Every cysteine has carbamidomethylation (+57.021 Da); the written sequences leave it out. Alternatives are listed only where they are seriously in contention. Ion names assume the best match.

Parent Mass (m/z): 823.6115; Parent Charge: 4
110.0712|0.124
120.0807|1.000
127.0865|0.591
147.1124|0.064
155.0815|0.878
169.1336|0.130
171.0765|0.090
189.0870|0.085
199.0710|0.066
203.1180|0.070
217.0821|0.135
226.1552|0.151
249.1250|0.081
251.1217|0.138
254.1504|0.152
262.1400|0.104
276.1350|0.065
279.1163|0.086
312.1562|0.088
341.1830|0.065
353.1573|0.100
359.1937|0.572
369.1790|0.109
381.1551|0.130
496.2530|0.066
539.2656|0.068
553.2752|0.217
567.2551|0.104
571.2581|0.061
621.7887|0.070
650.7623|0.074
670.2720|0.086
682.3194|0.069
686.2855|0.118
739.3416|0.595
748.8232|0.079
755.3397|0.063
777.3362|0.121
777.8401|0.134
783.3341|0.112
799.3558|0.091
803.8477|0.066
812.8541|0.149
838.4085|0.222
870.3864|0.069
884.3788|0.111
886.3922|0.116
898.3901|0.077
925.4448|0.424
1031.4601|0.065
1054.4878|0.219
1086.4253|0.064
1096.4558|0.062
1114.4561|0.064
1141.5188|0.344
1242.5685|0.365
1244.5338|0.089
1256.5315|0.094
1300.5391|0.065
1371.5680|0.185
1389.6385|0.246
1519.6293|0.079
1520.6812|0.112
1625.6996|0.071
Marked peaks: 147.1124 (y1), 262.1400 (y2), 359.1937 (y3), 496.2530 (y4), 553.2752 (y5), 682.3194 (y6), 739.3416 (y7), 838.4085 (y8), 925.4448 (y9), 1054.4878 (y10), 1141.5188 (y11), 571.2581 (y11^2), 1242.5685 (y12), 621.7887 (y12^2), 1389.6385 (y13), 1520.6812 (y14), 1519.6293 (y28^2), 155.0815 (b2), 254.1504 (b3), 369.1790 (b4), 748.8232 (b14^2), 777.3362 (b15^2), 812.8541 (b16^2), 886.3922 (b17^2), 341.1830 (y3-H2O), 567.2551 (b11-H2O^2), 803.8477 (b16-H2O^2), 127.0865 (a2), 226.1552 (a3), 171.0765 (internal TS-H2O), 189.0870 (internal TS), 199.0710 (internal SE-H2O), 217.0821 (internal SE), 249.1250 (internal FT), 251.1217 (internal FM-CO), 276.1350 (internal GAF), 279.1163 (internal FM), 312.1562 (internal PVD), 381.1551 (internal GEGH), 110.0712 (imm. H), 120.0807 (imm. F), 777.8401 (b15^2 13C)
Putative IDs:
1) GPVDGLCDHSLSEEGAFMFTSESVGEGHPDK, very strong
Calculated monoisotopic mass: 3290.4132 Da
Precursor error: +1.1 ppm
Intensity explained: 82%
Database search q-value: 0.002
Protein: S-adenosylmethionine synthase isoform type-1 (Mat1a, Q91X83)
Observed mass: 3290.417 Da
Termini: one end was not made by the enzyme

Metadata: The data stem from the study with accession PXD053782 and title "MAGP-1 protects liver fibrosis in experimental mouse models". The sample originates from Mus musculus. Experimental condition: material: liver extracellular matrix scaffold; genotype: wild type (Mfap2+/+ littermate); treatment: carbon tetrachloride (CCl4) injection; time: 8 weeks of CCl4; extract: decellularized insoluble matrix, in-solution digest. enzyme=trypsin. Instrument used: LTQ Orbitrap Elite. Fragmentation used: HCD.